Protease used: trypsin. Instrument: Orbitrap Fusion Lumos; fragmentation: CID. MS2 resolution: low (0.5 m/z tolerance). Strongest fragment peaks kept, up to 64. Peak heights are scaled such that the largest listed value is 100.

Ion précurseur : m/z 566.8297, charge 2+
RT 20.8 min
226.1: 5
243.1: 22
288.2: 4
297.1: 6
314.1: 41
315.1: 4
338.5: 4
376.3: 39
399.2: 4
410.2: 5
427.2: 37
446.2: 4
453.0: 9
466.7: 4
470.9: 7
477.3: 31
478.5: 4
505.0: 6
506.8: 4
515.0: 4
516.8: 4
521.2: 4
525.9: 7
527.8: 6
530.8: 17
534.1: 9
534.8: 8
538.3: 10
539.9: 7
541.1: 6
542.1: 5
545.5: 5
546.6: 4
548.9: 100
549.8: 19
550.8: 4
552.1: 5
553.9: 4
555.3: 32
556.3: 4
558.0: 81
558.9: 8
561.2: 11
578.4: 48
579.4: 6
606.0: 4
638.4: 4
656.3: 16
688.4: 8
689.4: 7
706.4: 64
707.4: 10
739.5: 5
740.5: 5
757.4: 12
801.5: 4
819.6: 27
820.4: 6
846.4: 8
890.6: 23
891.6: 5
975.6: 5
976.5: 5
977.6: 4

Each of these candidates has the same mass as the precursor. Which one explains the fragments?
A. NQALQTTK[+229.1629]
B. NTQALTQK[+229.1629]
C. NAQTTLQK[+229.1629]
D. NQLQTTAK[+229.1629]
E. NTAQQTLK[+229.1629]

Answer: A, NQALQTTK[+229.1629]. The matched b and y ions number 14 for A, 3 for B, 5 for C, 5 for D and 3 for E.

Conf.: 0.99
Ions assigned: 226.1 b(2)-NH3; 243.1 b(2); 297.1 b(3)-NH3; 314.1 b(3); 376.3 y(1); 399.2 a(4); 427.2 b(4); 477.3 y(2); 478.5 y(2) isotope; 538.3 b(5)-NH3; 555.3 b(5); 556.3 b(5) isotope; 558.0 parent-H2O^2; 578.4 y(3); 579.4 y(3) isotope; 656.3 b(6); 688.4 y(4)-H2O; 706.4 y(4); 707.4 y(4) isotope; 757.4 b(7); 801.5 y(5)-H2O; 819.6 y(5); 820.4 y(5) isotope; 890.6 y(6); 891.6 y(6) isotope